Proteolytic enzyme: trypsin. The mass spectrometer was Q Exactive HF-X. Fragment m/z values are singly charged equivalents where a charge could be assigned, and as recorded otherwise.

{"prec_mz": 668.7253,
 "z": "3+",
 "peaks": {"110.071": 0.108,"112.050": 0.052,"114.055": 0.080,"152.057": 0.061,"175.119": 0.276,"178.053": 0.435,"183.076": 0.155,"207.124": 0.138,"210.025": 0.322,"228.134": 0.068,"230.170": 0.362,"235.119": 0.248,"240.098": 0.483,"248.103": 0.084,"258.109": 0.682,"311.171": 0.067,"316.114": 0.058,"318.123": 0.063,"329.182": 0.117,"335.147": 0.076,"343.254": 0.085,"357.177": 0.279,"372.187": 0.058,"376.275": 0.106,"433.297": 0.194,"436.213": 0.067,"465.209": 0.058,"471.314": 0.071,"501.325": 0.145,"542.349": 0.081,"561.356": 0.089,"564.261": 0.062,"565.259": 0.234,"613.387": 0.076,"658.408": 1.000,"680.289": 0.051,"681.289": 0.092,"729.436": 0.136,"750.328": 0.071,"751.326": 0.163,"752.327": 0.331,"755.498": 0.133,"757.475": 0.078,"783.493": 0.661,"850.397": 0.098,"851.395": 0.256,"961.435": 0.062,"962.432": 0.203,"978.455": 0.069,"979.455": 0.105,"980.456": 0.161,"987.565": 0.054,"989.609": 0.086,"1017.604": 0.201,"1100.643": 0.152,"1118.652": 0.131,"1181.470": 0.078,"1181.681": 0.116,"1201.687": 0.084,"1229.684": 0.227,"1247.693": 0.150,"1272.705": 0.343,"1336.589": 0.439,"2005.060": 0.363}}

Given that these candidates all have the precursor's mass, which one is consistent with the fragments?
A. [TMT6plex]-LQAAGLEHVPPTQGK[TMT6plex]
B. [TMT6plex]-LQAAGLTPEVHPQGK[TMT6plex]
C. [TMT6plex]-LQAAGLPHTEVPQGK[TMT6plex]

C, which is [TMT6plex]-LQAAGLPHTEVPQGK[TMT6plex]. Series b and y, matched ions: 8 for A, 9 for B and 14 for C.

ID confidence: 99%
Peak labels: imm H 110.071; cleaved tag 230.170; b(1) 343.254; y(1) 376.275; y(2) 433.297; internal PHTE 465.209; b(2) 471.314; b(3) 542.349; y(3) 561.356; b(4) 613.387; y(4) 658.408; a(6) 755.498; y(5) 757.475; b(6) 783.493; y(7) 987.565; a(8) 989.609; b(8) 1017.604; b(9)-H2O 1100.643; b(9) 1118.652; b(10)-H2O 1229.684; b(10) 1247.693